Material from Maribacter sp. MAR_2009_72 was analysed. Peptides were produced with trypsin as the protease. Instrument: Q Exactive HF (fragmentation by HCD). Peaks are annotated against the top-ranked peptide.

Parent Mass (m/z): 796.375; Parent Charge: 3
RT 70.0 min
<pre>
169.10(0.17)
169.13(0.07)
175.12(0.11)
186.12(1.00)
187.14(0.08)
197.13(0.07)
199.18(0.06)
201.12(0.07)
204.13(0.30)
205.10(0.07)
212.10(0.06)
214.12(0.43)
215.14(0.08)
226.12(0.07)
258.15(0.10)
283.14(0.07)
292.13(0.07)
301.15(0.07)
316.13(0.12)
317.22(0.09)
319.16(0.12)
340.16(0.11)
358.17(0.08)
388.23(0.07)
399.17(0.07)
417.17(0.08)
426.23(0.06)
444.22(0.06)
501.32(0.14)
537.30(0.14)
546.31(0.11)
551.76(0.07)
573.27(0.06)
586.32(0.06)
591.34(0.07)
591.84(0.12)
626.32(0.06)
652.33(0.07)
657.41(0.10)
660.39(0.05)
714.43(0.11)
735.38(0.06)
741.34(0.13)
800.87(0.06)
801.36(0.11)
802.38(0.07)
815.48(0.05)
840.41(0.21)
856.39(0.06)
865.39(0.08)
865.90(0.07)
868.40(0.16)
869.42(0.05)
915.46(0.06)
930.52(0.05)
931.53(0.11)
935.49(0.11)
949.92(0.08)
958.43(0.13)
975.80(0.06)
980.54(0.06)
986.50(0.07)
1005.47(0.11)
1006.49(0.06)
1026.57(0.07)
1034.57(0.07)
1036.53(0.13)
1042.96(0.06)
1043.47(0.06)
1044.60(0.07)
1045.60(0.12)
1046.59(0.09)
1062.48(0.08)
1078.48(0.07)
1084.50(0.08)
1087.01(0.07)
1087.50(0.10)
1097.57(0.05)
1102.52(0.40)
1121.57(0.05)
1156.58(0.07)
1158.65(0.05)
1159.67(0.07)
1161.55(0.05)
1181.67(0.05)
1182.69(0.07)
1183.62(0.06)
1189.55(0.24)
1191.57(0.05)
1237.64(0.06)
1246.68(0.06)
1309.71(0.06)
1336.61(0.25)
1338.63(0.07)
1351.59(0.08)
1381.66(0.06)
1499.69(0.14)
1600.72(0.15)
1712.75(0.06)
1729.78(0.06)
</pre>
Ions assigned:
y6: 626.32
y7 +D: 741.34
y8 +V: 840.41
y10 +PV: 1036.53
y13 +TDE: 1381.66
b2 +FG: 205.10
b3 +S: 292.13
b9: 1006.49
b12 +TDE: 1351.59
y2-NH3: 201.12
Leading candidate: FGSMISVHFTDEPVVDFSSSAK (probable)
Modifications: none
Elemental formula: C107H159N25O35S
Matched intensity: 9%
Bonds covered: 7 of 21
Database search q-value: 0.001
Observed mass: 2386.103 Da
Order not shown by the fragments: F1-G2, M4-F9, T10-E12, P13-V14, F17-K22
Probably co-isolated: NVSGIWETYFSPHTDDGYLGK, charge 3, m/z 796.04; its peaks: y2 204.13, b2 214.12, b3 301.15, y3 317.22, b4 358.17, y5 537.30, y6 652.33, y9 1005.47, y10 1102.52, y11 1189.55, y12 1336.61, y13 1499.69, y15 1729.78